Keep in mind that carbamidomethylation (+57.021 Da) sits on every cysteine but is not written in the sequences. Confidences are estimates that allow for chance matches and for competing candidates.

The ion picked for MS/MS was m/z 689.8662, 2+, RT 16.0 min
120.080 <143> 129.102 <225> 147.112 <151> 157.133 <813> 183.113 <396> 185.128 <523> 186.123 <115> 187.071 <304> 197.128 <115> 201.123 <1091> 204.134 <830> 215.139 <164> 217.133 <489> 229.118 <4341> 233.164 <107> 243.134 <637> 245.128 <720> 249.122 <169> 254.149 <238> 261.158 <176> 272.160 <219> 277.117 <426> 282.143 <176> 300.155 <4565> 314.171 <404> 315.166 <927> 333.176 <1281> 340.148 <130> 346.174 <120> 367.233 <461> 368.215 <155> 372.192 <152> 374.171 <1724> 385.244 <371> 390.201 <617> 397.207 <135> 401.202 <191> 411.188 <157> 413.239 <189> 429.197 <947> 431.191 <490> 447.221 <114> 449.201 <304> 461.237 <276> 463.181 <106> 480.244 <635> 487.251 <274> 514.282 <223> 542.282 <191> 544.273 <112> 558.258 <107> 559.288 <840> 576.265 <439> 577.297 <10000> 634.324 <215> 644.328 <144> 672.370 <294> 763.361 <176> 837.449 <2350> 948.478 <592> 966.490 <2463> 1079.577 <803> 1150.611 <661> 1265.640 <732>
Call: IDALEFLPFEGK (99%)
Calculated mass: 1377.7180 Da; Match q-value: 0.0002; Order not shown by the fragments: F6-L7
Interpreted peaks:
120.080	imm F
129.102	y1-H2O
147.112	y1
157.133	internal AL-CO
185.128	internal AL
186.123	y2-H2O
187.071	internal DA
201.123	a2
204.134	y2
215.139	internal LE-CO
217.133	internal PF-CO
229.118	b2
233.164	internal FL-CO
243.134	internal LE
245.128	internal PF
249.122	internal EF-CO
261.158	internal FL
272.160	a3
277.117	internal EF
282.143	b3-H2O
300.155	b3
314.171	internal ALE
315.166	y3-H2O
333.176	y3
372.192	internal LEF-H2O
374.171	internal PFE
385.244	a4
390.201	internal LEF
413.239	b4
429.197	internal DALE
431.191	internal PFEG
461.237	internal ALEF
480.244	y4
487.251	internal EFLP
514.282	a5
542.282	b5
559.288	y5-H2O
577.297	y5
672.370	y6-H2O
837.449	y7
948.478	y8-H2O
966.490	y8
1079.577	y9
1150.611	y10
1265.640	y11

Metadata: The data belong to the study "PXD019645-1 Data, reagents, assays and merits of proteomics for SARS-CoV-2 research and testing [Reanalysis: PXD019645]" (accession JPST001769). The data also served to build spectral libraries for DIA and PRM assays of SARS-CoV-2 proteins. Proteins were subjected to digestion with trypsin. Acquired on Orbitrap Fusion Lumos.